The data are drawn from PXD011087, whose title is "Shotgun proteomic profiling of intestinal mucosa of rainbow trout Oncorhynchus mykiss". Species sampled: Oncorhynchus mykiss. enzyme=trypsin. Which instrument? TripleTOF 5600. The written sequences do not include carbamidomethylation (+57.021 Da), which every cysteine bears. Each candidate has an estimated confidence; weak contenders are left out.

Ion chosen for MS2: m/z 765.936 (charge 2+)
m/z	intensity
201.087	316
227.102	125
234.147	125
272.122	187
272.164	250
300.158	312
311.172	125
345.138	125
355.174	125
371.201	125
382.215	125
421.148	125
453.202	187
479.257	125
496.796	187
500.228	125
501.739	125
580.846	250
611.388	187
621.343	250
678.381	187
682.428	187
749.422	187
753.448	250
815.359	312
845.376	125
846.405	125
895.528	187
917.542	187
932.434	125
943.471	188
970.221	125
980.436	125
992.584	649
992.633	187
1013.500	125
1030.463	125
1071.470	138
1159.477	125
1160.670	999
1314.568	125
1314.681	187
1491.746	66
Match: AEVAPAPAAAAPAKAPK
Certainty: confident
Monoisotopic mass: 1529.8566 Da; Residues whose order the peaks leave open: A1-E2, P5-A6, P12-K17
What each peak is: 1160.670 is y13; 992.584 is y11; 201.087 is b2; 300.158 is b3; 753.448 is y8; 272.164 is a3; 580.846 is y13^2; 496.796 is y11^2; 611.388 is y6; 682.428 is y7; 895.528 is y10; 311.172 is int. APAA